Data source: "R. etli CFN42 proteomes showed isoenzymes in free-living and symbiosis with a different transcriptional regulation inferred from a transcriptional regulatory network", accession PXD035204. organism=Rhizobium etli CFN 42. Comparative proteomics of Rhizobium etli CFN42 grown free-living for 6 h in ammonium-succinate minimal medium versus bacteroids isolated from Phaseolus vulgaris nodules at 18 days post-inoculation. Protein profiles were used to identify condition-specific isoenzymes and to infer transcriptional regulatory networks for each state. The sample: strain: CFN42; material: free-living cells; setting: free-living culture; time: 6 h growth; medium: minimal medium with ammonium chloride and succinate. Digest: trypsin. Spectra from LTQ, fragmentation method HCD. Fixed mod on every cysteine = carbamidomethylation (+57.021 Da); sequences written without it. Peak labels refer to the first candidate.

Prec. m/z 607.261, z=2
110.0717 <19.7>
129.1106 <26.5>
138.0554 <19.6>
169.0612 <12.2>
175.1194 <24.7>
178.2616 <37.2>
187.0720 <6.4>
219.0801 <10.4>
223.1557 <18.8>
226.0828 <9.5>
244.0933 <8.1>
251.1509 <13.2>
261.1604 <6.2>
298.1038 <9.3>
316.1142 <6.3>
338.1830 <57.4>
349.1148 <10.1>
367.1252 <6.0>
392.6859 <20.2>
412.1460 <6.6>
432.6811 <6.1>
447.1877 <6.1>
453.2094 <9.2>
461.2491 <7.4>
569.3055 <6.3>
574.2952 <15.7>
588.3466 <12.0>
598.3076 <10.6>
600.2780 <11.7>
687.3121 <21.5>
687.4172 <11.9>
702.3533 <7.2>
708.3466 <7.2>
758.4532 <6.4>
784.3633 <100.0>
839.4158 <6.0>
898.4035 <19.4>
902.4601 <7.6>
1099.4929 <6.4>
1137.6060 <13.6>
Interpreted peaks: 169.0612 b2-H2O, 175.1194 y1, 187.0720 b2, 226.0828 int(EN-H2O), 244.0933 int(EN), 298.1038 b3-H2O, 316.1142 b3, 338.1830 y2, 392.6859 y6 2+, 412.1460 b4-H2O, 447.1877 int(PSFD), 453.2094 y3, 600.2780 y4, 687.3121 y5, 784.3633 y6, 898.4035 y7
Candidate: Q(deam)GENPSFDYR, probability 0.99
Theoretical neutral mass: 1212.5047 Da
Cleavages seen: 8 of 9
Source protein: Glycerol trinitrate reductase protein (nerA, Q2K5Z0)
Organism: Rhizobium etli
Neutral mass: 1212.507 Da
Order not fixed by the main ion series: Q1-G2